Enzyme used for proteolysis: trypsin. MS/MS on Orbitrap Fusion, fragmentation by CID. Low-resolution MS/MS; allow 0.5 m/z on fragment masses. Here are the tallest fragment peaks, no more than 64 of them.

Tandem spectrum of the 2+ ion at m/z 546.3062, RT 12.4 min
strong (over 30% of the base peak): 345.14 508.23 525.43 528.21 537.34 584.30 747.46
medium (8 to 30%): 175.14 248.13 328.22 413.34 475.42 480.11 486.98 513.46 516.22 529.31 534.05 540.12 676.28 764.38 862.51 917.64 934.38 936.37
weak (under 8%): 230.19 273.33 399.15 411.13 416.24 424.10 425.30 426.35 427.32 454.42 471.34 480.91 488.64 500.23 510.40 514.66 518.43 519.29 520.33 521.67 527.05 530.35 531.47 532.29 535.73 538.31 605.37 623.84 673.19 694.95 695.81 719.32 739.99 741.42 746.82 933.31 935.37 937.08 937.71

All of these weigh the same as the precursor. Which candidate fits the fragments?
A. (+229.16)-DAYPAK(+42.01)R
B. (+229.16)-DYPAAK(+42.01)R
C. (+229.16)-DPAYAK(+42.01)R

Answer: B
b and y ions matched to peaks: 7 for A, 10 for B and 7 for C.

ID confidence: 99%
Matched peaks:
ion	m/z
y1+	175.14
y2-NH3+	328.22
y2+ or b1+	345.14
y3-NH3+	399.15
y3+	416.24
a2+	480.11
b2+	508.23
prec-H2O++	537.34
y5+	584.30
b3+	605.37
b4+	676.28
y6+	747.46
b6+	917.64